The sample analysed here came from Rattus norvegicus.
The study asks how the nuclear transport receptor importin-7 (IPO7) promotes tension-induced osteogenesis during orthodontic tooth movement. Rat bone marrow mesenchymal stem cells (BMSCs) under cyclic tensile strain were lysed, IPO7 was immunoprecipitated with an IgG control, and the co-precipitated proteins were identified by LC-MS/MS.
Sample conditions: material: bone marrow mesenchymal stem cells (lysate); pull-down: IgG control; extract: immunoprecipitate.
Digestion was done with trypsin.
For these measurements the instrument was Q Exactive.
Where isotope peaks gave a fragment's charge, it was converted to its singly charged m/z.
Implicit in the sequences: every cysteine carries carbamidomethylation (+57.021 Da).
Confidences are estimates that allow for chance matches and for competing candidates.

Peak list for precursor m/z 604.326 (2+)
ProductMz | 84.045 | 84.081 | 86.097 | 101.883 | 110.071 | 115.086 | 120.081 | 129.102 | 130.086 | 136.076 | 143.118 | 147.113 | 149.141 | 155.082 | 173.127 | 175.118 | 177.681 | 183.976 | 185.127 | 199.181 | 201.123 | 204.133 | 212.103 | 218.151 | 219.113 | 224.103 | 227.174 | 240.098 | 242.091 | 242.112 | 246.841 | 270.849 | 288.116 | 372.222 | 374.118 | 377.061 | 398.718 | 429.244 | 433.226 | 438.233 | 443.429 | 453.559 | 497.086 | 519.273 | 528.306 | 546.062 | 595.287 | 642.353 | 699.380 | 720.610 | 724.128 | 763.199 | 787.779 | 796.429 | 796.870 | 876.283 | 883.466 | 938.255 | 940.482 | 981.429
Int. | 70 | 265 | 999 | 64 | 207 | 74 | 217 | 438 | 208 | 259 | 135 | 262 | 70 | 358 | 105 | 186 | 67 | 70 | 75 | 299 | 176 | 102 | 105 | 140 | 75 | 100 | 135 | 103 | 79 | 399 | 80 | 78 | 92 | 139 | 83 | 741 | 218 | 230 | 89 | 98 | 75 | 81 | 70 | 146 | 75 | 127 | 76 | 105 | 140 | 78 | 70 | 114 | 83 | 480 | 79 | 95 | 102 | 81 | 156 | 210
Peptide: GLPGSPGNVGPAGK
Confidence in the match: near certain
Modifications: none; Calculated monoisotopic mass: 1206.6357 Da; Share of listed intensity explained: 47%; Bonds covered: 10 of 13; Protein: Collagen alpha-2(I) chain (Col1a2, P02466); Location: 457-470; Organism: Rattus norvegicus; Measured neutral mass: 1206.637 Da
Fragment assignments: imm(L/I) = 86.10, y9 = 796.43, y1-H2O = 129.10, internal-PGS = 242.11, imm(K-NH3) = 84.08, y1 = 147.11, y5 = 429.24, y9++ = 398.72, y1-NH3 = 130.09, y11 = 940.48, y12++ = 519.27, y8 = 699.38, y4 = 372.22, a2 = 143.12, y7 = 642.35, y10 = 883.47, y2 = 204.13, internal-PGS-H2O = 224.10, y10-H2O++ = 433.23